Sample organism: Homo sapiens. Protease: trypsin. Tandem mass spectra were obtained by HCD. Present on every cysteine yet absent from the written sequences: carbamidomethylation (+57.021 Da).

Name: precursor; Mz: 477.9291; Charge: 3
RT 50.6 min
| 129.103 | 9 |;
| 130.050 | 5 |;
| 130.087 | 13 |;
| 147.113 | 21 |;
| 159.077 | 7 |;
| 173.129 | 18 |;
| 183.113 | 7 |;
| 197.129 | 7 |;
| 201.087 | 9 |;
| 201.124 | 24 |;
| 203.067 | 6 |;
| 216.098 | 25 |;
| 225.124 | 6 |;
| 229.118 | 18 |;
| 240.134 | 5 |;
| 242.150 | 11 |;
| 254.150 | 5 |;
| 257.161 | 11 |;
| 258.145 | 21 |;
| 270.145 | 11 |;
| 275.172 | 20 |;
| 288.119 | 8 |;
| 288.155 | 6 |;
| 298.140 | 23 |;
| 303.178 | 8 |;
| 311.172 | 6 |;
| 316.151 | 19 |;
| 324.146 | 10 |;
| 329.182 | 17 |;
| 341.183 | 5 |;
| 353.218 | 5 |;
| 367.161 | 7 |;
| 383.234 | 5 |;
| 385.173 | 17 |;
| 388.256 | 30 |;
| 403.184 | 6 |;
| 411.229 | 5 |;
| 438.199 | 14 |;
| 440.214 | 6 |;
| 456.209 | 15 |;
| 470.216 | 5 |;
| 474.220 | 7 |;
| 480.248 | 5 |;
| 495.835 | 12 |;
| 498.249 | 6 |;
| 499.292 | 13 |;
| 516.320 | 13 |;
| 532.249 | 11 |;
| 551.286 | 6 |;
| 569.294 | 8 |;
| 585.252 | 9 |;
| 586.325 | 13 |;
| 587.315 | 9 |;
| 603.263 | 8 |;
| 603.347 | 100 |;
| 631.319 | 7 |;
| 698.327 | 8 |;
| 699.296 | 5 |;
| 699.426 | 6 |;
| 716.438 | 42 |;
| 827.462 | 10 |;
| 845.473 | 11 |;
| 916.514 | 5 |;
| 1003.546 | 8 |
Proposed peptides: {"IDSLSAQ[+0.9840]LSQLQK": "very strong"}
Explained intensity: 68%; Organism: Homo sapiens; Order not fixed by the main ion series: I1-D2
Annotated peaks:
- 603.347: y5
- 716.438: y6
- 388.256: y3
- 216.098: int SQ
- 201.124: a2
- 298.140: b3-18
- 147.113: y1
- 258.145: y2-17
- 275.172: y2
- 316.151: b3
- 229.118: b2
- 329.182: int LSQ
- 516.320: y4
- 130.087: y1-17
- 499.292: y4-17
- 586.325: y5-17
- 845.473: y7
- 257.161: y2-18
- 242.150: int QL
- 827.462: y7-18
- 129.103: y1-18
- 201.087: int AQ[+0.9840]
- 1003.546: y9
- 288.119: int SAQ[+0.9840]
- 569.294: b6-18
- 159.077: int SA
- 203.067: int DS
- 288.155: a3
- 311.172: int LSQ-18
- 403.184: int DSLS
- 916.514: y8
- 411.229: b4-18